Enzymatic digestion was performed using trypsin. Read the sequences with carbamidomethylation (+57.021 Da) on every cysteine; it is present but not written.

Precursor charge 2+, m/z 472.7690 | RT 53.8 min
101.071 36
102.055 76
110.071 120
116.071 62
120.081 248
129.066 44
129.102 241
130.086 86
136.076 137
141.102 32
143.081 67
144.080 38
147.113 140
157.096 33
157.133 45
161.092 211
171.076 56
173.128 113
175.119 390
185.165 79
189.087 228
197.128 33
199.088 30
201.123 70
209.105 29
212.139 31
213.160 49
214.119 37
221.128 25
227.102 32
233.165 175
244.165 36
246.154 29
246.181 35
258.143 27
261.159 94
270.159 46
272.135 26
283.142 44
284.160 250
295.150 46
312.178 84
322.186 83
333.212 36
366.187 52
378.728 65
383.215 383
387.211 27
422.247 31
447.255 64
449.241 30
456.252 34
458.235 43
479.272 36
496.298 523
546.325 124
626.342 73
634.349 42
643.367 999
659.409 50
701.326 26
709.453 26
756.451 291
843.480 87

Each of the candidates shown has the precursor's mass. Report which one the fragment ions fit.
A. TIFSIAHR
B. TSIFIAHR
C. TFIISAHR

TSIFIAHR, candidate B.

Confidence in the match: 0.99
Assigned peaks: immonium H 110.07, immonium F 120.08, a2 161.09, b2-H2O 171.08, int. SI-CO 173.13, y1 175.12, b2 189.09, int. SI 201.12, int. AH 209.11, int. IF-CO 233.17, int. IF 261.16, b3-H2O 284.16, y2-NH3 295.15, y2 312.18, y5++ 322.19, y3-NH3 366.19, y6++ 378.73, y3 383.22, y7++ 422.25, b4 449.24, y4-NH3 479.27, y4 496.30, y5-NH3 626.34, y5 643.37, y6 756.45, y7 843.48